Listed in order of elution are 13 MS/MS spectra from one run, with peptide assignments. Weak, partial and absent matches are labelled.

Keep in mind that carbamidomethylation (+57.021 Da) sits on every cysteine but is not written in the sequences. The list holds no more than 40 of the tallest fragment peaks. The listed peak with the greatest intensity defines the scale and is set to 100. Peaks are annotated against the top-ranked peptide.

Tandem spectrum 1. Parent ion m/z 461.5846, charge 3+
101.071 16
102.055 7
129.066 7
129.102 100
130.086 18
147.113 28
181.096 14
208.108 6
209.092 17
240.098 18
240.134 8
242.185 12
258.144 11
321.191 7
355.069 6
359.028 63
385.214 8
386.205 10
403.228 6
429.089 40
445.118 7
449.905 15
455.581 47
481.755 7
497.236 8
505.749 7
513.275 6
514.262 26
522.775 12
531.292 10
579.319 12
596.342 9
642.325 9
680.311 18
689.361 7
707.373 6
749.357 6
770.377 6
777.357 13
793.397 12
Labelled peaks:
147.113 → y1
403.228 → y3
531.292 → y4
522.775 → y8++
579.319 → y9++
596.342 → b5
129.102 → y1-H2O
130.086 → y1-NH3
258.144 → y2-NH3
386.205 → y3-NH3
513.275 → y4-H2O
514.262 → y4-NH3
642.325 → y5-NH3
770.377 → y6-NH3
208.108 → b2-H2O
209.092 → b2-NH3
321.191 → b3-H2O
707.373 → b6-NH3
481.755 → b8-H2O++
101.071 → a1
455.581 → parent-H2O+++
242.185 → internal-LK
102.055 → imm E
Best match: QPLKEQQQQQK, probability 99%

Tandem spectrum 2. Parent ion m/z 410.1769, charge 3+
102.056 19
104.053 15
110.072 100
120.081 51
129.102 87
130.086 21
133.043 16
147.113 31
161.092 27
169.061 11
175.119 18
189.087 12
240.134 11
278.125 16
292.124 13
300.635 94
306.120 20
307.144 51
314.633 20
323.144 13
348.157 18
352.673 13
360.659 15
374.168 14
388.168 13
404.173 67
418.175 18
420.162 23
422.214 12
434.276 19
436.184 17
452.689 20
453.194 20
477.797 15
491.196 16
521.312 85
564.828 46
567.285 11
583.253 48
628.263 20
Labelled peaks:
147.113 → y1
307.144 → y2
436.184 → y3
583.253 → y4
360.659 → y5++
453.194 → y7++
348.157 → y8+++
129.102 → y1-H2O
130.086 → y1-NH3
418.175 → y3-H2O
169.061 → b2-H2O
306.120 → b3-H2O
420.162 → b4-H2O
491.196 → b5-H2O
628.263 → b6-H2O
314.633 → b6-H2O++
388.168 → b7-H2O++
452.689 → b8-H2O++
102.056 → a1
404.173 → parent-H2O+++
323.144 → internal-HNA
110.072 → imm H
120.081 → imm F
133.043 → imm C(cam)
Best match: EGHNAHFECK, probability 99%

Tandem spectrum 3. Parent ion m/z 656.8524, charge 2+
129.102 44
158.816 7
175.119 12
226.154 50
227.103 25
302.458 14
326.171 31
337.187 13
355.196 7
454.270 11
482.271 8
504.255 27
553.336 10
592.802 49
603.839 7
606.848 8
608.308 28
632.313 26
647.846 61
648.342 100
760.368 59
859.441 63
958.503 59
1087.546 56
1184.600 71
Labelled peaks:
175.119 → y1
504.255 → y4
632.313 → y5
760.368 → y6
859.441 → y7
958.503 → y8
1087.546 → y9
1184.600 → y10
592.802 → y10++
226.154 → b2
355.196 → b3
454.270 → b4
553.336 → b5
337.187 → b3-H2O
647.846 → parent-H2O++
648.342 → parent-NH3++
227.103 → internal-PE
326.171 → internal-PEV
Best match: KPEVVQQSQNR, probability 99%

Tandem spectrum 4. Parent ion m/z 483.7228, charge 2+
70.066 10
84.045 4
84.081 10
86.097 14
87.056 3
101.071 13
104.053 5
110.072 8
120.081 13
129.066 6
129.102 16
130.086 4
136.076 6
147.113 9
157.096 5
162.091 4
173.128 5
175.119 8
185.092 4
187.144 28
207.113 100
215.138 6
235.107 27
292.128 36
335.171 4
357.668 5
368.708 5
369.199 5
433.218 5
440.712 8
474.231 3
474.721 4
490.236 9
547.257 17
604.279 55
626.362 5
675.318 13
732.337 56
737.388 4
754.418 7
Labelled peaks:
175.119 → y1
433.218 → y5
490.236 → y6
547.257 → y7
604.279 → y8
675.318 → y9
732.337 → y10
235.107 → b2
292.128 → b3
357.668 → y10-H2O++
207.113 → a2
474.721 → parent-H2O++
101.071 → internal-GA-CO
129.066 → internal-GA
120.081 → imm F
Best match: SFGAGGGGGGSR, probability 99%

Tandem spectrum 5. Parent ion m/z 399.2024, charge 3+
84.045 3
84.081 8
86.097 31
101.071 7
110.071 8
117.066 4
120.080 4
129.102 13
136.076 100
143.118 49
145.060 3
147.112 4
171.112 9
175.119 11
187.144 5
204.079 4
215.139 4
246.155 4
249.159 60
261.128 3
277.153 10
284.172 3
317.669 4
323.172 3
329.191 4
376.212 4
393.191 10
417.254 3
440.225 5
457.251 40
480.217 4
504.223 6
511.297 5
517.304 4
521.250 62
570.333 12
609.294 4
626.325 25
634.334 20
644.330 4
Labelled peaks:
147.112 → y1
517.304 → y4
129.102 → y1-H2O
393.191 → parent-H2O+++
84.045 → imm E-H2O
84.081 → imm K-NH3
86.097 → imm L/I
101.071 → imm Q
110.071 → imm H
Best match: KHEM[+15.9949]HLQEK, probability 45%

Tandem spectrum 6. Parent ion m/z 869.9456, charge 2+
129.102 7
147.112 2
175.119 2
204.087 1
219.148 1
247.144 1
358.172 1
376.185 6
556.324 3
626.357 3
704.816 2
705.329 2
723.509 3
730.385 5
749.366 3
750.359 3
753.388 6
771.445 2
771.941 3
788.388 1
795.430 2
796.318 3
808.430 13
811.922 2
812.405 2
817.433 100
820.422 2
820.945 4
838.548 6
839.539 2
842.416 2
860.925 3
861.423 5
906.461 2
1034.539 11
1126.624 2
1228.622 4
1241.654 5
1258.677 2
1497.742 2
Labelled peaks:
147.112 → y1
808.430 → y7
1034.539 → y9
247.144 → b2
376.185 → b3
129.102 → y1-H2O
358.172 → b3-H2O
219.148 → a2
860.925 → parent-H2O++
861.423 → parent-NH3++
Best match: VFEDTLPEEHRPAAK, probability 90%

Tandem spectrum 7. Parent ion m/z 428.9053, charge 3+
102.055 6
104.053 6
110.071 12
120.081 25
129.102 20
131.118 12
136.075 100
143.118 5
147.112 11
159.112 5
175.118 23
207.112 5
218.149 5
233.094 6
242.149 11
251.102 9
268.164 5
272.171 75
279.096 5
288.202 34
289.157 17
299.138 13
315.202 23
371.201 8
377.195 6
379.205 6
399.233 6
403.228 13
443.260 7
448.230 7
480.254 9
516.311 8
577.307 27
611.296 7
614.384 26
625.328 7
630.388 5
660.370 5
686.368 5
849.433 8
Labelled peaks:
147.112 → y1
218.149 → y2
315.202 → y3
660.370 → y6
399.233 → b3
625.328 → b5
129.102 → y1-H2O
577.307 → y10-H2O++
102.055 → imm E
104.053 → imm M
Best match: IREPETMLPAK, probability 99%

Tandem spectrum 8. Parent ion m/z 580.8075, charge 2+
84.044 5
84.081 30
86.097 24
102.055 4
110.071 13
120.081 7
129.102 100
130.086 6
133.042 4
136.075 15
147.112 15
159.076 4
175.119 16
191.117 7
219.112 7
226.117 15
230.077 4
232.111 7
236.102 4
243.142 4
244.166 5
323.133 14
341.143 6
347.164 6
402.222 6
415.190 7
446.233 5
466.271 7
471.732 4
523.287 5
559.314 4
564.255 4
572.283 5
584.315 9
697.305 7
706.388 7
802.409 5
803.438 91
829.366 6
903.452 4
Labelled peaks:
175.119 → y1
347.164 → y3
446.233 → y4
559.314 → y5
706.388 → y6
803.438 → y7
402.222 → y7++
466.271 → y8++
523.287 → y9++
230.077 → b2
341.143 → b3-NH3
572.283 → parent-NH3++
84.081 → imm K-NH3
86.097 → imm L/I
120.081 → imm F
Best match: DNKPFLVGDR, probability 99%

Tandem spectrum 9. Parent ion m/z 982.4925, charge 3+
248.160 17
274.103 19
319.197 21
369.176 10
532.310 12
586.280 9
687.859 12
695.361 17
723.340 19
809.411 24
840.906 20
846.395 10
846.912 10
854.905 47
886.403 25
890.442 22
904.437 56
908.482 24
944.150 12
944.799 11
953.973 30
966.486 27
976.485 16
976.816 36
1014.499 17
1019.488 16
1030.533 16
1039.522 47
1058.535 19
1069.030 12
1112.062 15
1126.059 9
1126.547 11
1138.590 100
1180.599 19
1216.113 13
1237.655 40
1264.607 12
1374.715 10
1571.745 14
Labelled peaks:
248.160 → y2
319.197 → y3
532.310 → y6
809.411 → y8
908.482 → y9
1039.522 → y10
1138.590 → y11
1237.655 → y12
1374.715 → y13
687.859 → y13++
966.486 → y19++
1030.533 → y20++
1112.062 → y21++
1180.599 → y22++
1216.113 → y23++
944.150 → y27+++
274.103 → b3
586.280 → b6
723.340 → b7
886.403 → b8
1014.499 → b9
1571.745 → b15
854.905 → b16++
904.437 → b17++
953.973 → b18++
1019.488 → b19++
1069.030 → b20++
1126.059 → b21++
1264.607 → b24++
369.176 → b4-H2O
846.395 → b16-NH3++
976.485 → parent-H2O+++
976.816 → parent-NH3+++
Best match: DGTIQAHYKPTSGSQHVVMVNYGGVATK, probability 99%

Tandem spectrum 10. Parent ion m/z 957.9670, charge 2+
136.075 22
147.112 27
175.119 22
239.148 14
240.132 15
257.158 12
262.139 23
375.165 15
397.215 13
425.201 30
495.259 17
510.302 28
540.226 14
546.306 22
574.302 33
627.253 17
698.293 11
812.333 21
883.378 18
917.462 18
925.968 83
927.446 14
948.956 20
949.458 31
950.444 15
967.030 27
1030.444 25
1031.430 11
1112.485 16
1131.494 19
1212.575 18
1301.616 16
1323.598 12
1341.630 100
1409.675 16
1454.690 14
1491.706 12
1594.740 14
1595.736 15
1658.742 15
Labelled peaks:
147.112 → y1
262.139 → y2
425.201 → y3
540.226 → y4
627.253 → y5
698.293 → y6
812.333 → y7
883.378 → y8
1030.444 → y9
1131.494 → y10
1341.630 → y12
1454.690 → y13
1658.742 → y15
257.158 → b2
574.302 → b5
1323.598 → y12-H2O
239.148 → b2-H2O
240.132 → b2-NH3
397.215 → b4-CH4SO
510.302 → b5-CH4SO
546.306 → a5
925.968 → parent-CH4SO++
948.956 → parent-H2O++
949.458 → parent-NH3++
136.075 → imm Y
Best match: KQGM[+15.9949]LPLTFANASDYDK, probability 99%

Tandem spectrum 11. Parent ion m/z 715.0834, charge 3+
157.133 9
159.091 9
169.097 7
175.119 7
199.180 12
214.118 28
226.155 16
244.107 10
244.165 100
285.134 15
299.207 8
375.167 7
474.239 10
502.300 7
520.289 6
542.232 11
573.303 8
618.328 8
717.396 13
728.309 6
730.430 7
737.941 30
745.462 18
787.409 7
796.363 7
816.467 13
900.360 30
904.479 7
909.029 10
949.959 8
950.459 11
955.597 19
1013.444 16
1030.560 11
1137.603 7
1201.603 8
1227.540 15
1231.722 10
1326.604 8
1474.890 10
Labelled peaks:
244.165 → y2
745.462 → y7
955.597 → y9
1474.890 → y14
737.941 → y14++
909.029 → y17++
214.118 → b3
226.155 → y2-H2O
244.107 → internal-GW
502.300 → internal-PLPPP
520.289 → internal-PIATH
159.091 → imm W
Best match: AAAIGWVPIATHPLPPPPIPK, probability 90%
Probable second peptide in the scan: HFEQWGDIVDVVVMKDPK (3+), giving b2 285.134, b4 542.232, y5 618.328, y6 717.396, y7 816.467, b7 900.360, b8 1013.444, y9 1030.560, b10 1227.540, b11 1326.604

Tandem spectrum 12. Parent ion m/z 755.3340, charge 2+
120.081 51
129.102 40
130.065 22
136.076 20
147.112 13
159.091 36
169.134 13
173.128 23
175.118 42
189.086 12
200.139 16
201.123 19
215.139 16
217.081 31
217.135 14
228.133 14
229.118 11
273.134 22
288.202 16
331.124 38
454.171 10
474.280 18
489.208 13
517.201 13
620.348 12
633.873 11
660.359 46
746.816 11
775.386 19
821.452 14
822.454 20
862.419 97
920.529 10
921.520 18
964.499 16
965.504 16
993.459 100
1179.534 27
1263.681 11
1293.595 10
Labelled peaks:
175.118 → y1
288.202 → y2
474.280 → y3
660.359 → y4
775.386 → y5
862.419 → y6
993.459 → y7
1179.534 → y8
217.081 → b2
331.124 → b3
517.201 → b4
189.086 → a2
489.208 → a4
746.816 → parent-NH3++
159.091 → imm W
Best match: TDNWMSDWWLR, probability 99%

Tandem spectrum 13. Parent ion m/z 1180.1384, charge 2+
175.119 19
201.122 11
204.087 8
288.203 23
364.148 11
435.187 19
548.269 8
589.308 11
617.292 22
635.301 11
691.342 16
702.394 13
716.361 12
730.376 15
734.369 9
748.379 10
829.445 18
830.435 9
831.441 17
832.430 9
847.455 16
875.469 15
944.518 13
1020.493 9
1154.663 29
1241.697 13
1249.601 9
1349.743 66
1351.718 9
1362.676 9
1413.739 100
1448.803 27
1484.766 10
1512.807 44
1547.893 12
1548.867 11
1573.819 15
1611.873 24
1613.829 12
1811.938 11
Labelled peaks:
691.342 → y6
875.469 → y8
1413.739 → y13
1512.807 → y14
1611.873 → y15
435.187 → b4
548.269 → b5
635.301 → b6
748.379 → b7
847.455 → b8
1349.743 → y13-CH4SO
1448.803 → y14-CH4SO
617.292 → b6-H2O
730.376 → b7-H2O
829.445 → b8-H2O
201.122 → internal-IS
364.148 → internal-TFD
Best match: ATFDISLVVPNDLVALSNM[+15.9949]PVK, probability 90%

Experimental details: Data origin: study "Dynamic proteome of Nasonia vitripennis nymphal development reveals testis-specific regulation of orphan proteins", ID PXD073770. organism=Nasonia vitripennis. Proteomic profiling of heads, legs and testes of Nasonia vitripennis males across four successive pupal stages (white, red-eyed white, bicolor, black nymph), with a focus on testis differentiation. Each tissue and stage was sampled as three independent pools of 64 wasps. Cleavage enzyme: trypsin. Measured on Q Exactive HF.